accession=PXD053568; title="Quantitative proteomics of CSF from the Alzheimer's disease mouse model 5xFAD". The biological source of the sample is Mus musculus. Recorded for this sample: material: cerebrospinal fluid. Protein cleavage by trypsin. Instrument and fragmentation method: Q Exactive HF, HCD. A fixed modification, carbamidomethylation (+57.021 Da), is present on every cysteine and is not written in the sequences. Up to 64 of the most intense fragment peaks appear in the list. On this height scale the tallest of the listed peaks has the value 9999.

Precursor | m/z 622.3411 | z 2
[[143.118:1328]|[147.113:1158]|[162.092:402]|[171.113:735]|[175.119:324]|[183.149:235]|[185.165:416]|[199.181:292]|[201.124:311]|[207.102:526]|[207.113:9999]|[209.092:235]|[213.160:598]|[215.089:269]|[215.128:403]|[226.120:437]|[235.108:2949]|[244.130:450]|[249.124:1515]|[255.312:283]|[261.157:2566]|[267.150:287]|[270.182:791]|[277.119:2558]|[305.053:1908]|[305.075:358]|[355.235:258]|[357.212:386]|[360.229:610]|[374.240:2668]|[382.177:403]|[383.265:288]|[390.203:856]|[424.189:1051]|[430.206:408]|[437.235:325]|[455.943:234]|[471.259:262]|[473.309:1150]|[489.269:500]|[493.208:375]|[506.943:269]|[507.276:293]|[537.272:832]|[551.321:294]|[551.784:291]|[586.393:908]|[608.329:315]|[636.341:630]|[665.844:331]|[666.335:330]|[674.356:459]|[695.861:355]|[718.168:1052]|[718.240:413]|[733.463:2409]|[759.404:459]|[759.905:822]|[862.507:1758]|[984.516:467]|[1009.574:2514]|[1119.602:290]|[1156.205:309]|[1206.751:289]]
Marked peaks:
147.11: y1
261.16: y2
374.24: y3
473.31: y4
586.39: y5
733.46: y6
862.51: y7
1009.57: y8
235.11: b2
382.18: b3
244.13: y2-NH3
357.21: y3-NH3
493.21: b4-H2O
207.11: a2
185.17: internal LV-CO
213.16: internal LV
249.12: internal FE-CO
277.12: internal FE
360.23: internal FLV
390.20: internal EFL
424.19: internal FFE
489.27: internal EFLV
537.27: internal FEFL
ID: SFFEFLVLNK
Estimated confidence: almost certain
Alternative assignments: none in contention
Modified residues: none; Chemical formula: C62H90N12O15; Matched intensity: 68%; Organism: Mus musculus; Residues the ladder does not order: S1-F2